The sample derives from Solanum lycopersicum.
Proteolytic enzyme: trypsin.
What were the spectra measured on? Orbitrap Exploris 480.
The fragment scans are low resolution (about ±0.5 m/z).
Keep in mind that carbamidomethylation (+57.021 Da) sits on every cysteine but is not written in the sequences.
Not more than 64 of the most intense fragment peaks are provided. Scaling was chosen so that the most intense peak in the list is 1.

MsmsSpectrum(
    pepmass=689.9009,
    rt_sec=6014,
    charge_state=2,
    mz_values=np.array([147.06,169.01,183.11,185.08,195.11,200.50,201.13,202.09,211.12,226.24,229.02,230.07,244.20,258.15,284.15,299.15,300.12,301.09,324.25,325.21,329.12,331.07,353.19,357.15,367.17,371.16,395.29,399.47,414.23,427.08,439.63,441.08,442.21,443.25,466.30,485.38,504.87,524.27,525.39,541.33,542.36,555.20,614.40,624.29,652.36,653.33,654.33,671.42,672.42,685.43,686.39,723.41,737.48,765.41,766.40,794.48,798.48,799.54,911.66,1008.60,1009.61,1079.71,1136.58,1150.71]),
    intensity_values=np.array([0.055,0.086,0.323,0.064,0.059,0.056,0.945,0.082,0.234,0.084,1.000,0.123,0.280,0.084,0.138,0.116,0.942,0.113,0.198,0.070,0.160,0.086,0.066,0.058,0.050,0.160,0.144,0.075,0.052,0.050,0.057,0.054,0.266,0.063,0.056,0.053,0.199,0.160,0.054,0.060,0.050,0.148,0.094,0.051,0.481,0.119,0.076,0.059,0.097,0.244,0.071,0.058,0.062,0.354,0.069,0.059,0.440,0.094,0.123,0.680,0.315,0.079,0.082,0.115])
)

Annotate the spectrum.
y1 (147.06), y2 (244.20), y3 (357.15), y4 (485.38), y5 (614.40), y6 (685.43), y7 (798.48), y8 (911.66), y9 (1008.60), y9++ (504.87), y10 (1079.71), y11 (1150.71), b2 (229.02), b3 (300.12), b4 (371.16), b8 (765.41), y2-H2O (226.24), b2-H2O (211.12), b4-H2O (353.19), a2 (201.13), a8 (737.48), y6 13C (686.39), b8 13C (766.40), y7 13C (799.54), y9 13C (1009.61)

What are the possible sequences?
DIAAPIIAEQIPK - very high, 99%

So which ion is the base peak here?
m/z 229.02 is labelled b2, which refers to the first 2 residues (DI), charge 1+.

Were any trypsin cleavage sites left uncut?
No, none.

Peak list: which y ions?
y1, y2, y3, y4, y5, y6, y7, y8, y9, y10 and y11.